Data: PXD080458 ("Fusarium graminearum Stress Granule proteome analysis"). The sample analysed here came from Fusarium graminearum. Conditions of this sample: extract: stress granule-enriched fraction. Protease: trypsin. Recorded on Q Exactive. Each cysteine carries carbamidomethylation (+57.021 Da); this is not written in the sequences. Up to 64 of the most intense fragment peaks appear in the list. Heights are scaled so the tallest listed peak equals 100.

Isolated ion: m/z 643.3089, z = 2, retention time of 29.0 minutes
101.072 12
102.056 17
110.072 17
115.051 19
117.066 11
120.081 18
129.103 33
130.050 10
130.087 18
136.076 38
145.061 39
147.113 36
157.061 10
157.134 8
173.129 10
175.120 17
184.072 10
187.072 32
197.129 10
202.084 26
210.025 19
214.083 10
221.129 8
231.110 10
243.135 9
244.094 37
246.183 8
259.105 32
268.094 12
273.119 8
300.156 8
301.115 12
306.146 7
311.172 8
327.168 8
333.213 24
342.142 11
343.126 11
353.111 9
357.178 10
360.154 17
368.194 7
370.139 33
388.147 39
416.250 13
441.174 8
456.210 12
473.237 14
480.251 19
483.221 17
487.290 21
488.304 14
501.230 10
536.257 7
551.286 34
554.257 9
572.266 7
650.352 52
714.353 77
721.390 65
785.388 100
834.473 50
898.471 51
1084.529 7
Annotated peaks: {"147.113": "y1 +K", "246.183": "y2 +V", "333.213": "y3 +S", "480.251": "y4 +M(ox)", "551.286": "y5 +A", "714.353": "y6 +Y", "785.388": "y7 +A", "898.471": "y8 +L", "1084.529": "y10 +GE", "145.061": "b2 +SG", "202.084": "b3 +G", "259.105": "b4 +G", "388.147": "b5 +E", "501.230": "b6 +L", "572.266": "b7 +A", "129.103": "y1-H2O", "130.087": "y1-NH3", "416.250": "y4-CH4SO", "487.290": "y5-CH4SO", "650.352": "y6-CH4SO", "721.390": "y7-CH4SO", "834.473": "y8-CH4SO", "184.072": "b3-H2O", "370.139": "b5-H2O", "483.221": "b6-H2O", "554.257": "b7-H2O", "117.066": "a2", "231.110": "a4", "360.154": "a5", "473.237": "a6", "115.051": "internal-GG", "187.072": "internal-GE", "243.135": "internal-EL", "244.094": "internal-GGE", "300.156": "internal-GEL", "301.115": "internal-GGGE", "306.146": "internal-AYA", "357.178": "internal-GGEL", "102.056": "imm E", "136.076": "imm Y"}
Ranked matches:
- SGGGELAYAM(ox)SVK - firm
Modifications: oxidation on M10
Molecular formula: C54H88N14O20S
Calculated mass: 1284.6020 Da
Precursor error: +1.0 ppm
Bonds covered: 11 of 12
Observed mass: 1284.603 Da
Order not shown by the fragments: S1-G2